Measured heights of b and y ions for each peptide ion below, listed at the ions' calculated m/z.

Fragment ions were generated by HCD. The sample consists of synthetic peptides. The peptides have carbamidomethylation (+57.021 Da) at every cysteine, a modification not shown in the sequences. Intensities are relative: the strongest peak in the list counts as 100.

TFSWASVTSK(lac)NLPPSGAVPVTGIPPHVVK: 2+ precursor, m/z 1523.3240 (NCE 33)
482.309:8(y4) 676.414:100(y6) 846.520:6(y8) 947.567:5(y9) 1143.688:30(y11) 1242.757:6(y12)
1394.695:5(b12) 1457.848:5(y15) 1554.900:8(y16) 1651.953:55(y17)

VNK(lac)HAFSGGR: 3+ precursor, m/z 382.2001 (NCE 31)
175.119:14(y1) 188.601:3(y4++) 214.119:4(b2) 232.140:4(y2) 276.150:13(b4++) 289.162:32(y3)
311.669:4(b5++) 366.183:47(y7++) 376.194:53(y4) 414.235:4(b3) 457.230:3(b8++) 466.241:37(y8++)
485.741:1(b9++) 523.262:100(y5) 551.294:5(b4) 594.299:56(y6) 622.331:4(b5) 731.358:42(y7)
769.399:1(b6) 931.474:1(y8)

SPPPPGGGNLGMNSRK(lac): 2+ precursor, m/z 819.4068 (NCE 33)
185.092:13(b2) 630.312:38(y12++) 647.315:16(b8) 678.838:100(y13++) 707.350:70(y5) 877.456:18(y7)
991.499:44(y8) 1048.520:64(y9) 1105.542:52(y10) 1259.616:63(y12) 1356.669:12(y13)

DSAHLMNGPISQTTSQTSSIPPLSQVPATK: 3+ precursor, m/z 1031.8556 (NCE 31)
147.113:6(y1) 248.160:2(y2) 319.198:1(y3) 411.162:4(b4) 416.250:29(y4) 515.319:3(y5)
518.748:1(b10++) 519.303:46(y10++) 524.246:5(b5) 643.377:3(y6) 676.817:3(b13++) 769.330:3(b7)
770.857:2(b15++) 843.493:1(y8) 885.410:18(b17++) 940.546:8(y9) 972.442:5(b19++) 1029.539:4(y20++)
1036.488:14(b10) 1037.599:100(y10) 1123.520:4(b11) 1150.683:3(y11) 1237.715:2(y12) 1324.747:6(y13)
1339.658:3(b26++) 1352.626:2(b13) 1425.795:1(y14) 1540.706:1(b15) 1668.765:1(b16) 1769.812:1(b17)
1943.876:1(b19)